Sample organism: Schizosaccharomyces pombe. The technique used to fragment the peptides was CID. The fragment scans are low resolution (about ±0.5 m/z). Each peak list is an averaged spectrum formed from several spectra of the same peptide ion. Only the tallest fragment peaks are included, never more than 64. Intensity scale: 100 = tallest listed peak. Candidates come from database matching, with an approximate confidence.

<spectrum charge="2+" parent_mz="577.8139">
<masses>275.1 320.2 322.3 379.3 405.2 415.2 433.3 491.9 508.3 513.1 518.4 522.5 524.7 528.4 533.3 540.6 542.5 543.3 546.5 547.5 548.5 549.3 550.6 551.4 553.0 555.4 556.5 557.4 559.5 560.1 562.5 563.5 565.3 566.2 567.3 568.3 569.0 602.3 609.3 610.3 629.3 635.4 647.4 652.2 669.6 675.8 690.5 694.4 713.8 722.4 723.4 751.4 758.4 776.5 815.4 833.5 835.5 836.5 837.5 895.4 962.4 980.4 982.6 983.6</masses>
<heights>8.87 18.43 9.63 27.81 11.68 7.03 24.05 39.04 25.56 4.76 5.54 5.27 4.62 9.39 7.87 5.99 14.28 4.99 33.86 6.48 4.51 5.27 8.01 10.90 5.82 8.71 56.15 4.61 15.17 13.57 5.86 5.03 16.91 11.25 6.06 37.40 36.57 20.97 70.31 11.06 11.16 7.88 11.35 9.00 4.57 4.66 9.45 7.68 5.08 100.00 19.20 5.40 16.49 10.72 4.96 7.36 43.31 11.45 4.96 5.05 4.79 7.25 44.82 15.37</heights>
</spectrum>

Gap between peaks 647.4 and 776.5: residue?
The interval measures 129.1 and matches glutamate (E), residue mass 129.0.

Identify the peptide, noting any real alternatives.
TAFIITEGFR, 99%

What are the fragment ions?
320.2 → b3
322.3 → y2
379.3 → y3
405.2 → a4
415.2 → b4-H2O
433.3 → b4
491.9 → y8(2+)
508.3 → y4
528.4 → b5-H2O
546.5 → b5
547.5 → b5 isotope
569.0 → parent-H2O(2+)
609.3 → y5
610.3 → y5 isotope
647.4 → b6
722.4 → y6
723.4 → y6 isotope
758.4 → b7-H2O
776.5 → b7
815.4 → b8-H2O
833.5 → b8
835.5 → y7
836.5 → y7 isotope
980.4 → b9
982.6 → y8
983.6 → y8 isotope

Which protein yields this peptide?
Uncharacterized protein C11D3.14c (SPAC11D3.14c, Q10093), residues 95 to 104.

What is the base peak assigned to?
m/z 722.4 corresponds to y6, i.e. the last 6 residues (ITEGFR), charge 1+.

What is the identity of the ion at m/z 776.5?
Identity of m/z 776.5: b7 - the first 7 residues (TAFIITE), charge 1+.

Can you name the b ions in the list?
b3, b4, b5, b6, b7, b8 and b9.